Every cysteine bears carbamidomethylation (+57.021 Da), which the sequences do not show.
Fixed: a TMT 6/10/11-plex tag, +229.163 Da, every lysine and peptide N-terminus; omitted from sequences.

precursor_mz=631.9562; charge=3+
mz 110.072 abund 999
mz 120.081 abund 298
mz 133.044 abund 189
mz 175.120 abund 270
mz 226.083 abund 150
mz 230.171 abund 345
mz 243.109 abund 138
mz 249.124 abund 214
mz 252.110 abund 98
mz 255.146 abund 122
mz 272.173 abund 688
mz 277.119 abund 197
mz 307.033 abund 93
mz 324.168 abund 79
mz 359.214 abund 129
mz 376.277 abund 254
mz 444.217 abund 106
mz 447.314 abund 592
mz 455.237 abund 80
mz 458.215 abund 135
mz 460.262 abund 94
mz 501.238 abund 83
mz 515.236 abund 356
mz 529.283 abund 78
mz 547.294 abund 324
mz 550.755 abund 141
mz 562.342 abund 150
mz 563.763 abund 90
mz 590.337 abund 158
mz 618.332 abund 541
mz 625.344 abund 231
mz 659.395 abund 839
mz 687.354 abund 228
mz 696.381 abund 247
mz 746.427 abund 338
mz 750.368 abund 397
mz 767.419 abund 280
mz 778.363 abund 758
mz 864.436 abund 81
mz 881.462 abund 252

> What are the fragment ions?
175.120 -> y1 +R, 272.173 -> y2 +P, 359.214 -> b1 +E, 460.262 -> b2 +T, 547.294 -> b3 +S, 618.332 -> b4 +A, 778.363 -> b5 +C, 458.215 -> b6 2+ +H, 515.236 -> b7 2+ +N, 550.755 -> b8 2+ +A, 255.146 -> y2-NH3, 455.237 -> y4-H3PO4, 625.344 -> y6-H3PO4, 696.381 -> y7-H3PO4, 767.419 -> y8-H3PO4, 881.462 -> y9-H3PO4, 529.283 -> b3-H2O, 590.337 -> a4, 750.368 -> a5, 252.110 -> internal-HN, 110.072 -> imm H, 133.044 -> imm C(cam), 230.171 -> whole tag

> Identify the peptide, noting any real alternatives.
ETSACHNAAGLNS(ph)PR (0.99)

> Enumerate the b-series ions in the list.
b1, b2, b3, b4, b5, b6, b7 and b8.

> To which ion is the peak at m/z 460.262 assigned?
Ion: b2. m/z: 460.262. Corresponds to the first 2 residues (ET), charge 1+.